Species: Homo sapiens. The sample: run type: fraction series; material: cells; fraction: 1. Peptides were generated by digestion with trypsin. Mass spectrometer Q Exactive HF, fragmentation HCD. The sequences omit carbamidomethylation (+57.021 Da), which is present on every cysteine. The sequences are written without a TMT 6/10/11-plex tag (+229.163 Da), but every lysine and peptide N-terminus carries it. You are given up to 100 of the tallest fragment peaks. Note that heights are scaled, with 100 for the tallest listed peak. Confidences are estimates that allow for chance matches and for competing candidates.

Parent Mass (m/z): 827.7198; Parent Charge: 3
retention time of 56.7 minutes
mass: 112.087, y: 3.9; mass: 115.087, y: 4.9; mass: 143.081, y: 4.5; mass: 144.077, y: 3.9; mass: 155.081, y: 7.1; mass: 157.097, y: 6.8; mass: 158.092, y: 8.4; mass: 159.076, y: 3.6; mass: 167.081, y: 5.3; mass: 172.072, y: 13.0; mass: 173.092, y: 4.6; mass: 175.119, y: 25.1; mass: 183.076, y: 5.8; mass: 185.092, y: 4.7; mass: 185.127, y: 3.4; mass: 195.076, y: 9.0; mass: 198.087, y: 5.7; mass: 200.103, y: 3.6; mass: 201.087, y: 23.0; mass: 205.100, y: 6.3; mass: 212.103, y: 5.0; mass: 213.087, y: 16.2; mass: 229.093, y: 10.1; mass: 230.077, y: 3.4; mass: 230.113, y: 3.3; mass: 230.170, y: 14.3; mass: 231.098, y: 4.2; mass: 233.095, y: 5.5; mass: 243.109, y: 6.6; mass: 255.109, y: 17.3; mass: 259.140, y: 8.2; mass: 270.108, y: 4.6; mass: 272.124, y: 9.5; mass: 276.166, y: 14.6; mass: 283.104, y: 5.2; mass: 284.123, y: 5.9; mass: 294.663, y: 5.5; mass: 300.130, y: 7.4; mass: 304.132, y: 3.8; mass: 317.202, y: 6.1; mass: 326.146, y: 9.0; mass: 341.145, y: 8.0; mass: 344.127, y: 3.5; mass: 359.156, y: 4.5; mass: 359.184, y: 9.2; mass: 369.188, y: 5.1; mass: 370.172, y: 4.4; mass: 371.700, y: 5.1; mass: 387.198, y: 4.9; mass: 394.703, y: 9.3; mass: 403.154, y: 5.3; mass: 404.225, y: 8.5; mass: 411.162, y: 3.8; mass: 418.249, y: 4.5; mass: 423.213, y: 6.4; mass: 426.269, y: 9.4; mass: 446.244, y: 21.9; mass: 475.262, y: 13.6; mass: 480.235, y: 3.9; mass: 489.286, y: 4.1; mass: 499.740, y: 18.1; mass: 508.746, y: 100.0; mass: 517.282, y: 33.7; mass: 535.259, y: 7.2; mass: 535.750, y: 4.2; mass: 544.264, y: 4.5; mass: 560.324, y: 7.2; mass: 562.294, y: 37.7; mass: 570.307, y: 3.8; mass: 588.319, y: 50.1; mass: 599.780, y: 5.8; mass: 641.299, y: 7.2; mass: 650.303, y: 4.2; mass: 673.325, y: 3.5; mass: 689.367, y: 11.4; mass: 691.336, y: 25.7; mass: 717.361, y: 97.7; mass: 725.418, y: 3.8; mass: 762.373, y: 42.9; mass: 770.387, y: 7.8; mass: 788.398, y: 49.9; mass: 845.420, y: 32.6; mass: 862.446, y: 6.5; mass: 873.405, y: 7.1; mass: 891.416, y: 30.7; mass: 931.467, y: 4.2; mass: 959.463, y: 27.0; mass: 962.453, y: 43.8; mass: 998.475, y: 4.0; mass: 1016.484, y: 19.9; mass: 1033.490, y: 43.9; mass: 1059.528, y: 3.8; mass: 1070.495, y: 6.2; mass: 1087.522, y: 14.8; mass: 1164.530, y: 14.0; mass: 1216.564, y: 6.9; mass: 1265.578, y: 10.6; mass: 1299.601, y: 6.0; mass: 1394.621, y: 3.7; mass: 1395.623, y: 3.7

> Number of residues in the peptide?
23 residues long.

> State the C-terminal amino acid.
Arginine, written R.

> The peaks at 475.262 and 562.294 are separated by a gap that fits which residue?
The gap equals 87.032 and corresponds to serine (S), which has a residue mass of 87.032.

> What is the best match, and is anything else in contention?
- SEAAEAGNGAETMAAEAESAQTR (prob. 99%)

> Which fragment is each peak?
* 112.087 = imm(R-NH3)
* 115.087 = internal AA-CO
* 143.081 = internal AA
* 144.077 = internal GN-CO
* 158.092 = y1-NH3
* 159.076 = internal SA
* 172.072 = internal GN
* 173.092 = internal EA-CO
* 175.119 = y1
* 183.076 = internal EA-H2O
* 200.103 = internal AQ
* 201.087 = internal EA
* 205.100 = internal TM-CO
* 212.103 = internal QT-H2O
* 213.087 = internal ET-H2O
* 229.093 = internal GNG
* 230.113 = internal QT
* 230.170 = whole tag
* 231.098 = internal ET
* 233.095 = internal TM
* 243.109 = internal AGN
* 259.140 = y2-NH3
* 272.124 = internal EAA
* 276.166 = y2
* 300.130 = internal AGNG
* 304.132 = internal TMA
* 317.202 = b1
* 359.156 = internal GAET
* 387.198 = y3-NH3
* 404.225 = y3
* 418.249 = a2
* 446.244 = b2
* 475.262 = y4
* 489.286 = a3
* 517.282 = b3
* 560.324 = a4
* 562.294 = y5
* 570.307 = b4-H2O
* 588.319 = b4
* 673.325 = y6-H2O
* 689.367 = a5
* 691.336 = y6
* 717.361 = b5
* 762.373 = y7
* 770.387 = b6-H2O
* 788.398 = b6
* 845.420 = b7
* 873.405 = y8-H2O
* 891.416 = y8
* 931.467 = a8
* 959.463 = b8
* 962.453 = y9
* 998.475 = b9-H2O
* 1016.484 = b9
* 1033.490 = y10
* 1059.528 = a10
* 1070.495 = b10-NH3
* 1087.522 = b10
* 1164.530 = y11
* 1216.564 = b11
* 1265.578 = y12
* 1299.601 = b12-H2O
* 1394.621 = y13
* 1395.623 = y13 iso1

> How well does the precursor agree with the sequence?
The computed m/z is 827.7169; the error is therefore +3.5 ppm.